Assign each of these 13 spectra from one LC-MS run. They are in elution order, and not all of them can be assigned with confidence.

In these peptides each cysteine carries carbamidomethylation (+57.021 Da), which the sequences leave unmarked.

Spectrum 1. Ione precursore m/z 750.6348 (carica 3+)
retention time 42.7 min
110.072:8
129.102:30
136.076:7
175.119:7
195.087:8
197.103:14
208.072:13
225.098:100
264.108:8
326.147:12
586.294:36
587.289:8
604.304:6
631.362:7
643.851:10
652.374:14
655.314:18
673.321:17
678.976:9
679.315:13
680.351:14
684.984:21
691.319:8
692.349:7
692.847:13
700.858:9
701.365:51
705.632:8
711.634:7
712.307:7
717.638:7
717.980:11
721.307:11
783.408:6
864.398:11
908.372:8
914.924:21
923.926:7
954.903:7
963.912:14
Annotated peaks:
b2	225.098
y6-H2O	586.294
y7-H3PO4	673.321
y17-H3PO4^2+	963.912
a2	197.103
b3	326.147
y6-NH3	587.289
H immonium	110.072
Y immonium	136.076
y1	175.119
precursor-H3PO4^3+	717.638
y6	604.304
Possible peptides:
#1 SHTS(+79.97)SNYDSYKKS(+79.97)PGSTSR isolated at M+1 0.15
#2 SHTSS(+79.97)NYDSYKKS(+79.97)PGSTSR isolated at M+1 0.10
#3 SHTSSNYDS(+79.97)YKKS(+79.97)PGSTSR isolated at M+1 0.10
#4 SHTSSNY(+79.97)DSYKKS(+79.97)PGSTSR isolated at M+1 0.10
#5 anything else 0.55
The peaks do not settle the modification site.

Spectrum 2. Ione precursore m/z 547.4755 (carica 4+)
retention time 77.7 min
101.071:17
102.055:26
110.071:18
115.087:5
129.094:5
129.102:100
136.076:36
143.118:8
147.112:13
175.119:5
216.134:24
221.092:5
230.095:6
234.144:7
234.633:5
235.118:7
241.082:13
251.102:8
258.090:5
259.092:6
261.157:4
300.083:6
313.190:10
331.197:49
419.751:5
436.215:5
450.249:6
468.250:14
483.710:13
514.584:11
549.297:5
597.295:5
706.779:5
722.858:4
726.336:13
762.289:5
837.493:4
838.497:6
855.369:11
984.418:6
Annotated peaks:
y1-H2O	129.102
y3	331.197
Y immonium	136.076
E immonium	102.055
b2	216.134
H immonium	110.071
Q immonium	101.071
y4	468.250
y1	147.112
EE-H2O internal	241.082
y6	726.336
y8-H2O^2+	483.710
y7	855.369
y3-H2O	313.190
y2	234.144
HP internal	235.118
y8	984.418
EE internal	259.092
y4-H2O	450.249
b5	549.297
YG internal	221.092
y4^2+	234.633
y5	597.295
b4	436.215
y12-H3PO4^2+	706.779
Possible peptides:
#1 SKYGLQDS(+79.97)DEEEEEHPSK 0.99

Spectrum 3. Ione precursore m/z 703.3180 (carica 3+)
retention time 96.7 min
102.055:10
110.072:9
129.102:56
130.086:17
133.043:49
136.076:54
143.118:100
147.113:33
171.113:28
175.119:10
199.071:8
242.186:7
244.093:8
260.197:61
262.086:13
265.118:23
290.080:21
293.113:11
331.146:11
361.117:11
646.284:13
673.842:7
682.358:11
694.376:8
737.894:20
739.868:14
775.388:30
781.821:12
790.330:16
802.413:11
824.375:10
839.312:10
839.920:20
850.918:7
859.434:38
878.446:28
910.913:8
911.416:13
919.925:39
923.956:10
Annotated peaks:
a2	143.118
y2	260.197
y1-H2O	129.102
C(cam) immonium	133.043
y17-H3PO4^2+	919.925
y1	147.113
y15-H3PO4^2+	775.388
b2	171.113
CE internal	290.080
y1-NH3	130.086
y14-H3PO4^2+	739.868
CE-CO internal	262.086
CEA internal	361.117
y13-H3PO4^2+	682.358
b3	331.146
E immonium	102.055
y15^2+	824.375
H immonium	110.072
DQ internal	244.093
y2-H2O	242.186
Possible peptides:
#1 AVCEADQS(+79.97)HGGPRSLSDIK isolated at M+1 0.35
#2 AVCEADQSHGGPRSLS(+79.97)DIK isolated at M+1 0.25
#3 AVCEADQSHGGPRS(+79.97)LSDIK isolated at M+1 0.25
The peaks do not settle the modification site.

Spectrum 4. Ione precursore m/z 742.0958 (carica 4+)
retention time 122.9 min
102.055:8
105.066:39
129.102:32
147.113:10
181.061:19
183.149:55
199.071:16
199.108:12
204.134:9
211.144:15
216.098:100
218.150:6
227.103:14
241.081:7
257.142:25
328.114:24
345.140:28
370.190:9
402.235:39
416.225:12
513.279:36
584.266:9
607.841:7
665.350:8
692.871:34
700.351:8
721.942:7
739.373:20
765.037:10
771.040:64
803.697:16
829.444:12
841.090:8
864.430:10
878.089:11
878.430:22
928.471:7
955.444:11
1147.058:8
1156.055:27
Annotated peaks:
b2	216.098
y1-H2O	129.102
b21^2+	1156.055
b2-NH3	199.071
y1	147.113
E immonium	102.055
b21-H2O^2+	1147.058
y2	218.150
Possible peptides:
#1 SQVSEDGTLRSLEPEPQQSLEDGS(+79.97)PAK isolated at M+1 0.35
#2 SQVSEDGTLRSLEPEPQQS(+79.97)LEDGSPAK isolated at M+1 0.10
#3 SQVS(+79.97)EDGTLRSLEPEPQQSLEDGSPAK isolated at M+1 0.05
#4 anything else 0.50
The peaks do not settle the modification site.

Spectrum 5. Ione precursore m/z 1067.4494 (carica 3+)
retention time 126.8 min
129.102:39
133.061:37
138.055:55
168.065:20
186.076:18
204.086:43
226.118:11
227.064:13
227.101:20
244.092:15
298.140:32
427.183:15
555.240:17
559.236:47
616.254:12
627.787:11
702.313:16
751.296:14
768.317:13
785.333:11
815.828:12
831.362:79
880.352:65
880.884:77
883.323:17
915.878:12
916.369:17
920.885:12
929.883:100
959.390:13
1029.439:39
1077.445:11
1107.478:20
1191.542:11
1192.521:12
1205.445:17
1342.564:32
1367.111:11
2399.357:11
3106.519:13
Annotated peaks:
b16^2+	929.883
b15-H3PO4^2+	831.362
b16-H3PO4^2+	880.884
b15^2+	880.352
y5	559.236
y10	1029.439
y1	133.061
y13	1342.564
PEA internal	298.140
PE internal	227.101
b10-H3PO4	1107.478
PAQEE internal	555.240
b10	1205.445
b7	883.323
b13-H3PO4^2+	702.313
PEAE internal	427.183
y2-H2O	244.092
b13^2+	751.296
b14^2+	815.828
y6	616.254
b16-H2O^2+	920.885
b19-H2O^2+	1077.445
b7-H3PO4	785.333
PQ internal	226.118
Possible peptides:
#1 RSS(+79.97)EEVDGQHPAQEEVPESPQTSGPEAEN 0.45
#2 RS(+79.97)SEEVDGQHPAQEEVPESPQTSGPEAEN 0.45
The peaks do not settle the modification site.

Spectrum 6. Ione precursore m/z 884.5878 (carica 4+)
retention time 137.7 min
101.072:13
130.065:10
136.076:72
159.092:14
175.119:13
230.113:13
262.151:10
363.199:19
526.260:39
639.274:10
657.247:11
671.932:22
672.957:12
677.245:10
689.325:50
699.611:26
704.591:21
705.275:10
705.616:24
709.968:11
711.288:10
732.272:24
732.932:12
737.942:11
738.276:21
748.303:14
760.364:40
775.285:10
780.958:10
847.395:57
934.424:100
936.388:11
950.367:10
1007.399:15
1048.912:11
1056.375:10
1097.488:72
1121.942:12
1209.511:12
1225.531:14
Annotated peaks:
y8	934.424
y9	1097.488
Y immonium	136.076
y7	847.395
y5	689.325
y6	760.364
y4	526.260
y3	363.199
W immonium	159.092
TQ internal	230.113
y1	175.119
Q immonium	101.072
b16-H3PO4^2+	1056.375
b10-H3PO4^2+	677.245
y2	262.151
Possible peptides:
#1 RS(+79.97)RS(+79.97)HS(+79.97)DNDRPNCSWNTQYSSAYYTSR 0.45
#2 RSRS(+79.97)HS(+79.97)DNDRPNCS(+79.97)WNTQYSSAYYTSR 0.10
#3 RS(+79.97)RS(+79.97)HSDNDRPNCS(+79.97)WNTQYSSAYYTSR 0.10
#4 RS(+79.97)RSHS(+79.97)DNDRPNCS(+79.97)WNTQYSSAYYTSR 0.10
#5 anything else 0.25
The peaks do not settle the modification site.

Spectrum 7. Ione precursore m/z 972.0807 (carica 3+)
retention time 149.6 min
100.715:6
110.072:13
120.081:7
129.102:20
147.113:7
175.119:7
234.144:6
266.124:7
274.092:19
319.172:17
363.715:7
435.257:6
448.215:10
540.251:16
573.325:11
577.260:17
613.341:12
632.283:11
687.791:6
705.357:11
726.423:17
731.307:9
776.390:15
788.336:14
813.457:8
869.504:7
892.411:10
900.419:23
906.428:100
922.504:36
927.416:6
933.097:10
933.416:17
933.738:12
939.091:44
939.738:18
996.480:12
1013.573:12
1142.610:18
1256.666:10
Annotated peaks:
precursor-H3PO4^3+	939.091
b11	1142.610
y3	319.172
y5	577.260
b7	726.423
y10^2+	540.251
y7	776.390
b6	613.341
b10	1013.573
y12-H3PO4^2+	632.283
y6	705.357
y4	448.215
b12	1256.666
b8	813.457
y1	175.119
b7^2+	363.715
Possible peptides:
#1 RASQGLLSSIENS(+79.97)ES(+79.97)DSSEAKEEGSR isolated at M+1 0.75
#2 anything else 0.25

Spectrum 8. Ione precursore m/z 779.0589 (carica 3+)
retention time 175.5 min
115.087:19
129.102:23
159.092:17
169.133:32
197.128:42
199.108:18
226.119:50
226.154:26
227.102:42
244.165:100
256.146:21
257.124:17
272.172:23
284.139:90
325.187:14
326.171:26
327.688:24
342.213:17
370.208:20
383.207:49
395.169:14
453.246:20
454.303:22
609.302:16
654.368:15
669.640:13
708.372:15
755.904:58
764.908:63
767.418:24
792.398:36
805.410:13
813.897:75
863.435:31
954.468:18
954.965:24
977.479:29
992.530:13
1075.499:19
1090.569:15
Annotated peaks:
y2	244.165
y15^2+	813.897
y15-H3PO4^2+	764.908
PWV internal	383.207
b2	197.128
a2	169.133
y16^2+	863.435
y2-H2O	226.154
b3	326.171
y1-H2O	129.102
y4	454.303
W immonium	159.092
b5	609.302
b6	708.372
Possible peptides:
#1 VPEPWVPPSSAPREPSS(+79.97)PLPK isolated at M+1 0.60
#2 VPEPWVPPSSAPREPS(+79.97)SPLPK isolated at M+1 0.20
#3 VPEPWVPPSS(+79.97)APREPSSPLPK isolated at M+1 0.05
#4 anything else 0.15
The peaks do not settle the modification site.

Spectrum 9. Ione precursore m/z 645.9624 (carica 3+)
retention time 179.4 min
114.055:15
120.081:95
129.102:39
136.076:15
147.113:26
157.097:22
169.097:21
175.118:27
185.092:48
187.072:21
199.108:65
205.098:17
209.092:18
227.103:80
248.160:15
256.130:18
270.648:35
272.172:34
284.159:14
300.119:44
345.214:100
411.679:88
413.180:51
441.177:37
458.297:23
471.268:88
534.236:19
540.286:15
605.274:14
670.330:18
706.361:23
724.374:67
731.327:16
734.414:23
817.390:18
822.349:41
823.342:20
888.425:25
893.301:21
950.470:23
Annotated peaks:
F immonium	120.081
y8^2+	411.679
y5	471.268
PE internal	227.103
y8-H3PO4	724.374
PE-CO internal	199.108
b2	185.092
y8	822.349
y6-H3PO4^2+	270.648
y1	175.118
b9	888.425
y10-H3PO4	950.470
a2	157.097
PA internal	169.097
PASMF internal	534.236
b7	670.330
PE-H2O internal	209.092
PAS internal	256.130
b8	817.390
y6-H3PO4	540.286
PASMFA internal	605.274
b3	284.159
Possible peptides:
#1 SPVPASMFAPEPSS(+79.97)PGAAR 0.98

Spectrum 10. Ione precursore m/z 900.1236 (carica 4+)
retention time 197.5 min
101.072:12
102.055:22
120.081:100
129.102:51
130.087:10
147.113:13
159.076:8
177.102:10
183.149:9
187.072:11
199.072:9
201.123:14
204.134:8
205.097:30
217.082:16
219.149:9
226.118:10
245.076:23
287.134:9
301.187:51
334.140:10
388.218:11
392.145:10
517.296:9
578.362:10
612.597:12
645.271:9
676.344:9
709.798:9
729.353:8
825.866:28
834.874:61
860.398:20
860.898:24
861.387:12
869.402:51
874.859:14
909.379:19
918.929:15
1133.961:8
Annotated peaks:
F immonium	120.081
y1-H2O	129.102
y16-H3PO4^2+	869.402
y3	301.187
ED internal	245.076
E immonium	102.055
y16-H2O^2+	909.379
ED-CO internal	217.082
y17-H3PO4^2+	918.929
y1	147.113
y16^3+	612.597
GE internal	187.072
y4	388.218
DEF internal	392.145
y1-NH3	130.087
b6-H3PO4	578.362
b6	676.344
b13-H3PO4^2+	709.798
b12-H3PO4^2+	645.271
y2	204.134
GE-CO internal	159.076
Possible peptides:
#1 VKAS(+79.97)PIT(+79.97)NDGEDEFVPSDGLDKDEYT(+79.97)FSPGK 0.40
#2 VKAS(+79.97)PIT(+79.97)NDGEDEFVPSDGLDKDEYTFS(+79.97)PGK 0.20
#3 VKAS(+79.97)PIT(+79.97)NDGEDEFVPS(+79.97)DGLDKDEYTFSPGK 0.20
#4 anything else 0.20
The peaks do not settle the modification site.

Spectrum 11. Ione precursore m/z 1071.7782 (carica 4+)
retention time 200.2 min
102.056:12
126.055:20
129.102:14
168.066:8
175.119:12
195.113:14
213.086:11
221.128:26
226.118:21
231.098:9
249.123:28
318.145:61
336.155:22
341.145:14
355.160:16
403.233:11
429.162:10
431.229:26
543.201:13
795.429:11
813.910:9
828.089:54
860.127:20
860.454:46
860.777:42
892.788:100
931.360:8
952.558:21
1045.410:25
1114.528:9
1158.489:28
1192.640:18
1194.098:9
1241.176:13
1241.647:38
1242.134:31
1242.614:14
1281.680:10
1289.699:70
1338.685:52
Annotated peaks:
y24^3+	892.788
y24-H3PO4^2+	1289.699
b3-H2O	318.145
y22^3+	828.089
y24^2+	1338.685
b2	249.123
b4-H2O	431.229
a2	221.128
b3	336.155
PQ internal	226.118
y9	952.558
y22-H3PO4^2+	1192.640
PP internal	195.113
PQD internal	341.145
PQDSD internal	543.201
y23-H3PO4^2+	1241.176
y1	175.119
E immonium	102.056
TE-H2O internal	213.086
TE internal	231.098
Possible peptides:
#1 TFSIPQDSDSATENIPPPPVSNLEVNQERS(+79.97)PQPAAVLTR isolated at M+2 0.40
#2 TFSIPQDSDSATENIPPPPVS(+79.97)NLEVNQERSPQPAAVLTR isolated at M+2 0.15
#3 anything else 0.45
The peaks do not settle the modification site.

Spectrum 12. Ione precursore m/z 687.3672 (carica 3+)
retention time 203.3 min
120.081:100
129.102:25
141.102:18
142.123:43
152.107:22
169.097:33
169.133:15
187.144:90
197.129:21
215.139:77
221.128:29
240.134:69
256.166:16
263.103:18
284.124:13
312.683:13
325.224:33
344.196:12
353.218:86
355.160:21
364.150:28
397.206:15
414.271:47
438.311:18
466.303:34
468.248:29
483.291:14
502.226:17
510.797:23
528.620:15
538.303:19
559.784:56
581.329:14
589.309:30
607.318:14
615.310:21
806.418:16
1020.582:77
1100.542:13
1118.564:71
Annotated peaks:
F immonium	120.081
a2	187.144
PAAL internal	353.218
b2	215.139
y11-H3PO4	1020.582
y11	1118.564
PAA internal	240.134
y11^2+	559.784
y4	414.271
PAALL internal	466.303
PA internal	169.097
TFD internal	364.150
y1-H2O	129.102
y11-H3PO4^2+	510.797
DPAA internal	355.160
b2-H2O	197.129
PA-CO internal	141.102
FD internal	263.103
y7	806.418
AAL internal	256.166
y12-H2O^2+	607.318
y5-H3PO4	483.291
DPA internal	284.124
y11-H2O	1100.542
b3-H2O	344.196
Possible peptides:
#1 LTFDPAALLPGASPKS(+79.97)PGLK 0.90

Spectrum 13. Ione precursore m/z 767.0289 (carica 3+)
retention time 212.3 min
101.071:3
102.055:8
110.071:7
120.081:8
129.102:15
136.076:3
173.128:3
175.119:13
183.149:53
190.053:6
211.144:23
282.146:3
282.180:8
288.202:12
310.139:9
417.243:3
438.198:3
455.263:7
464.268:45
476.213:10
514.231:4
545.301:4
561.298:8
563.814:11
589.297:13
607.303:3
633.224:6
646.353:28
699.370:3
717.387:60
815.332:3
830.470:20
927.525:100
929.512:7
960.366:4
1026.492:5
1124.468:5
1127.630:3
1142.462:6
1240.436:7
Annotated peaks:
y8	927.525
y6	717.387
LP-CO internal	183.149
y8^2+	464.268
y5	646.353
LP internal	211.144
y7	830.470
y1	175.119
y2	288.202
b3-H3PO4	310.139
PIA internal	282.180
a1	102.055
b11-H2O	1240.436
y8-H2O^2+	455.263
y4	545.301
b9-H3PO4	960.366
Q immonium	101.071
y3	417.243
y6-H2O	699.370
y10	1127.630
b6-H3PO4	607.303
Possible peptides:
#1 EPT(+79.97)PSIAS(+79.97)DISLPIATQELR isolated at M+1 0.55
#2 EPTPS(+79.97)IAS(+79.97)DISLPIATQELR isolated at M+1 0.20
#3 EPT(+79.97)PSIASDIS(+79.97)LPIATQELR isolated at M+1 0.10
#4 EPT(+79.97)PS(+79.97)IASDISLPIATQELR isolated at M+1 0.05
The peaks do not settle the modification site.

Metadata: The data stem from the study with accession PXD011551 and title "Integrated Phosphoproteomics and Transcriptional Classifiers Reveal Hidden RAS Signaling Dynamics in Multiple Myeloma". The sample originates from Homo sapiens. Cells lysed in guanidine HCl, trypsin digested, desalted on C18, phosphopeptides enriched by Fe3+-IMAC; nanoLC 3.5 h gradient on C18, Q Exactive Plus, data-dependent HCD, label-free. Sample conditions: health: multiple myeloma; strain: AMO-1; extract: phosphopeptide enrichment (Fe3+-IMAC). The digesting enzyme was trypsin. Peptides were fragmented with HCD and the spectra were recorded on Q Exactive Plus.